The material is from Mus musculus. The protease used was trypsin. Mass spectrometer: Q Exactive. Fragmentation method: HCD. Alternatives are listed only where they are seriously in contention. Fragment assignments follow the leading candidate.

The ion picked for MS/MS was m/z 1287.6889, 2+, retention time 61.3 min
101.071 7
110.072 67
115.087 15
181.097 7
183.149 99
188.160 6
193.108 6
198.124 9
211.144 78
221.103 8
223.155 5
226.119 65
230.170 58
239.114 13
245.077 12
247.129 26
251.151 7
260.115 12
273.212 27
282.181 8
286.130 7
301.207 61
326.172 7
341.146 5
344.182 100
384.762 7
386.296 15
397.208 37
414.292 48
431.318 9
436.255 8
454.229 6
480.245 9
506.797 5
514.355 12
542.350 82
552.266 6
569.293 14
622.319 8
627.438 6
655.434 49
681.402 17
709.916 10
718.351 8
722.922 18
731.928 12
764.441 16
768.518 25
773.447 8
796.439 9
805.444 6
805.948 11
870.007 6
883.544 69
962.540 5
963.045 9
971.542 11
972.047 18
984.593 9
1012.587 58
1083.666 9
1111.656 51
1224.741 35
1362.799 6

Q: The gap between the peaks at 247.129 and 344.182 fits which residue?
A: They sit 97.053 apart, and that matches proline (P) (residue mass 97.053).

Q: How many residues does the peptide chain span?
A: Length: 21 residues.

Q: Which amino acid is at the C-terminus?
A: It is aspartate (D).

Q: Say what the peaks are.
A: 247.129 is y2 +LD | 344.182 is y3 +P | 569.293 is y5 +PQ | 301.207 is b1 +(+229.16)-A | 414.292 is b2 +L | 542.350 is b3 +Q | 655.434 is b4 +L | 768.518 is b5 +L | 883.544 is b6 +D | 1012.587 is b7 +E | 1111.656 is b8 +V | 1224.741 is b9 +L | 681.402 is b10^2 +H | 731.928 is b11^2 +T | 805.444 is b12^2 +M(+15.99) | 326.172 is y3-H2O | 454.229 is y4-H2O | 552.266 is y5-NH3 | 722.922 is b11-H2O^2 | 796.439 is b12-H2O^2 | 273.212 is a1 | 386.296 is a2 | 514.355 is a3 | 627.438 is a4 | 984.593 is a7 | 1083.666 is a8 | 183.149 is internal PI-CO | 198.124 is internal PQ-CO | 211.144 is internal PI | 221.103 is internal HT-H2O | 223.155 is internal LH-CO | 226.119 is internal PQ | 239.114 is internal HT | 245.077 is internal DE | 251.151 is internal LH | 282.181 is internal PIA | 341.146 is internal DPQ | 397.208 is internal PIAD | 436.255 is internal PQPL | 622.319 is internal PIADPQ | 101.071 is imm Q | 110.072 is imm H | 230.170 is whole tag | 805.948 is b12^2 13C

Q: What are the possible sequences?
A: (+229.16)-ALQLLDEVLHTM(+15.99)PIADPQPLD
Posterior probability: 99%